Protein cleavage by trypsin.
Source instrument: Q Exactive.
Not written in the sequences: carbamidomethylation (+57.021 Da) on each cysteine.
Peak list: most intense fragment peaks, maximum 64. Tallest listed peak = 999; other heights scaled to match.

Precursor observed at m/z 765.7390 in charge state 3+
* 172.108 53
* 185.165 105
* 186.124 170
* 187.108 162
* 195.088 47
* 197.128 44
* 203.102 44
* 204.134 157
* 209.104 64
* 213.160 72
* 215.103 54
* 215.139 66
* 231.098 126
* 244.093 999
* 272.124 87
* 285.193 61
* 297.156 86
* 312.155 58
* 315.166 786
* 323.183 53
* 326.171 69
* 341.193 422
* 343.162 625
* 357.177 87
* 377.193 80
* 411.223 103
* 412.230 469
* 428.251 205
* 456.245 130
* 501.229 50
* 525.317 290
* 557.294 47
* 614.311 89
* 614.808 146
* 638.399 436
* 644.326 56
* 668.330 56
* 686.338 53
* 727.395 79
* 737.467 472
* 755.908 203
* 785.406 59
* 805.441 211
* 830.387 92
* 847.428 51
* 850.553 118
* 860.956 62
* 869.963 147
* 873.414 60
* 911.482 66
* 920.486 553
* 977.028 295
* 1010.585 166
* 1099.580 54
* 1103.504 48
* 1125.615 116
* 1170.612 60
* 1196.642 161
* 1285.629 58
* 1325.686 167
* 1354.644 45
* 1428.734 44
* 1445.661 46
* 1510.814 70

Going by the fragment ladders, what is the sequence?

A neutral mass of 2294.195 Da follows from the precursor at m/z 765.7390 with charge 3+.

From a start of water plus a proton (19.018), the y ions read from the C-terminal end:
y2 204.134: +185.116 = a gap consistent with G + K
y3 341.193: +137.059 = H
y4 412.230: +71.037 = A
y5 525.317: +113.087 = L/I
y6 638.399: +113.082 = L/I
y7 737.467: +99.068 = V
y8 850.553: +113.086 = L/I
y9 1010.585: +160.032 = C(+57.02)
y10 1125.615: +115.030 = D
y11 1196.642: +71.027 = A
y12 1325.686: +129.044 = E
y14 1510.814: +185.128 = a gap consistent with G + K
Subtract the last y ion from the whole peptide (MH+): 784.39 = a gap, not read here

b ladder as read from the N-terminus, with a proton (1.007) as the base:
b ion 244.093: +243.086 = a gap consistent with D + Q, or E + N, or G + W
b ion 343.162: +99.069 = V
b ion 456.245: +113.083 = L/I
b ion 557.294: +101.049 = T
b ion 686.338: +129.044 = E
b ion 785.406: +99.068 = V
b ion 1170.612: +385.206 = a gap, not read here
b ion 1285.629: +115.017 = D
b ion 1445.661: +160.032 = C(+57.02)

So far the sequence reads [243.086 Da]VLTEV[185.128 Da]EADCLVLLAH[185.116 Da], with masses in place of the unread parts. Read L as L or I.

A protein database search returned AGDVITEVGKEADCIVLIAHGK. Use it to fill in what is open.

The gap of 243.086 is AGD, calculated 243.086.
The gap of 185.128 is GK, calculated 185.116.
The gap of 185.116 is GK, calculated 185.116.
Whole peptide: calculated 2294.194 Da, measured 2294.195.

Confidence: 0.99
Fragment assignments:
ion	m/z
int(VI-CO)	185.165
y2-H2O	186.124
y2-NH3	187.108
int(HG)	195.088
int(IT-H2O)	197.128
int(TE-CO)	203.102
y2	204.134
int(AH)	209.104
int(VI)	213.160
int(DV)	215.103
int(IT)	215.139
int(TE)	231.098
b3	244.093
int(GDV)	272.124
int(VGK)	285.193
a4	315.166
y3-H2O	323.183
y3	341.193
b4	343.162
y4	412.230
a5	428.251
b5	456.245
y5	525.317
b6	557.294
y6	638.399
b7-H2O	668.330
b7	686.338
y13^2	727.395
y7	737.467
y14^2	755.908
b8	785.406
y15^2	805.441
y8	850.553
y16-H2O^2	860.956
y16^2	869.963
y17-H2O^2	911.482
y17^2	920.486
y18^2	977.028
y9	1010.585
y10	1125.615
b12	1170.612
y11	1196.642
b13	1285.629
y12	1325.686
b14	1445.661
y14	1510.814